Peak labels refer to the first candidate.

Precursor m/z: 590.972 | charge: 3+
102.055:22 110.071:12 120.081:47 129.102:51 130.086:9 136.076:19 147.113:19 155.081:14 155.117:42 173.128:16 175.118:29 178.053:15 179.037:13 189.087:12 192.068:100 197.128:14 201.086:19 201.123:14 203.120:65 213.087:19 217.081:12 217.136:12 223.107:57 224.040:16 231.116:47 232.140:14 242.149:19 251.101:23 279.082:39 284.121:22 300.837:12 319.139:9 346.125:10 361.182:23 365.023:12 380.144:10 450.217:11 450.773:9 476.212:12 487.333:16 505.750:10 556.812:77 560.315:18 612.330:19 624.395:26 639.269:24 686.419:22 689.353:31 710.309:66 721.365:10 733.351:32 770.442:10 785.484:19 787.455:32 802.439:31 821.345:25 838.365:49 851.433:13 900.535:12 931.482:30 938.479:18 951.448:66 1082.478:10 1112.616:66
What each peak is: y1+ +R (175.118); y4+ +AIK (487.333); y5+ +H (624.395); y6+ +Y (787.455); y7+ +I (900.535); y7++ (450.773); y9+ +PD (1112.616); y9++ (556.812); b2+ +LS (201.123); y10-H2O++ (612.330); a2+ (173.128); internal-SEE (346.125); imm E (102.055); imm H (110.071); imm Y (136.076)
Call: LSEEAEPDIYHAIKR
How sure: confident, 99%
Not ruled out: n/a
PTMs: none | Elemental formula: C78H123N21O26 | Calculated mass: 1769.8948 Da | Share of listed intensity explained: 23% | Bond coverage: 7 of 14 | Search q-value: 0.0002 | Observed mass: 1769.894 Da | Order not shown by the fragments: L1-S2, E3-E6, P7-D8, A12-K14
Likely also present: VMLQAYDEGR, charge 2, m/z 591.29; its peaks: b2+ (231.116); y2+ (232.140); y3+ (361.182); y5+ (639.269); y6+ (710.309); y7+ (838.365); y8+ (951.448)

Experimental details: The enzyme used for digestion was trypsin. The instrument used was Q Exactive HF.